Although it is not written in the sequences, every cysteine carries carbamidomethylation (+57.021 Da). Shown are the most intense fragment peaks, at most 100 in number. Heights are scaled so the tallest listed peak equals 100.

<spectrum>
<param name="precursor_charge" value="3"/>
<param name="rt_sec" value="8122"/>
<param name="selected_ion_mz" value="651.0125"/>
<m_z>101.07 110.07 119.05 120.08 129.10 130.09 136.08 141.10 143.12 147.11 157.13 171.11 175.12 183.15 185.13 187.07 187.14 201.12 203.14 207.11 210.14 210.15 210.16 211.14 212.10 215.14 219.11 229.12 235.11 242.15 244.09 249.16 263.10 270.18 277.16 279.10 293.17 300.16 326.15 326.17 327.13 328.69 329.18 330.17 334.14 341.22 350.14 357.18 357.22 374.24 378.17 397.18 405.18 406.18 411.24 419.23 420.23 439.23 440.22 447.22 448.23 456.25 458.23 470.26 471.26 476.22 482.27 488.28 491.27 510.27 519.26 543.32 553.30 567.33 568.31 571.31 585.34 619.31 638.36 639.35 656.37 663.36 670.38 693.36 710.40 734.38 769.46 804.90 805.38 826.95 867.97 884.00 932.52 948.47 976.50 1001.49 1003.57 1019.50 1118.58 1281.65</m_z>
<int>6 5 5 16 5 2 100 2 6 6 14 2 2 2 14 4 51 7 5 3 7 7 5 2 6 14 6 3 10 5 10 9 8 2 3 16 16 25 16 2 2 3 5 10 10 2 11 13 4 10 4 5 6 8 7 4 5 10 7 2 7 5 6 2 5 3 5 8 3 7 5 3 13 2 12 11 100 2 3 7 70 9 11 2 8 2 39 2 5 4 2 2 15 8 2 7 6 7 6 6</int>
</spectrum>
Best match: TLDAGLVYDAYLAPNNLK, probability 99%
Modifications: none; Elemental formula: C89H139N21O28; Theoretical neutral mass: 1950.0098 Da; Intensity explained: 79%; Bonds covered: 14 of 17; Protein: Serotransferrin (TF, P02787); Precursor neutral mass: 1950.016 Da; Order taken from the database: T1-L2, A4-G5, N16-L17
Identified fragments: 129.10: y1-H2O; 130.09: y1-NH3; 136.08: imm. Y; 143.12: int(GL-CO); 147.11: y1; 157.13: int(LA-CO); 171.11: int(GL); 185.13: int(LA); 187.07: int(DA); 187.14: a2; 201.12: int(LD-CO); 207.11: int(AY-CO); 212.10: int(PN); 215.14: b2; 229.12: int(LD); 235.11: int(AY); 242.15: int(AGL); 244.09: int(DAG); 249.16: int(YL-CO); 270.18: int(GLV); 277.16: int(YL); 279.10: int(YD); 293.17: y5^2+; 300.16: int(LDA); 326.15: int(PNN); 328.69: y6^2+; 330.17: b3; 341.22: int(AGLV); 350.14: int(YDA); 357.18: int(LDAG); 357.22: y3-NH3; 374.24: y3; 378.17: int(VYD); 397.18: int(APNN); 419.23: int(AYLA); 439.23: int(PNNL); 440.22: b5-H2O; 458.23: b5; 471.26: y4-NH3; 488.28: y4; 543.32: a6; 553.30: b6-H2O; 568.31: y5-NH3; 571.31: b6; 585.34: y5; 639.35: y6-NH3; 656.37: y6; 670.38: b7; 769.46: y7; 932.52: y8; 948.47: b9; 1001.49: b10-H2O; 1003.57: y9; 1019.50: b10; 1118.58: y10; 1281.65: y11

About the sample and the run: Sample source (organism): Homo sapiens. Experimental condition: material: stimulated saliva; extract: LysC and trypsin digest; method: nano-LC C18 reversed phase, Q Exactive HF, top12 DDA HCD. Fragmentation technique: HCD.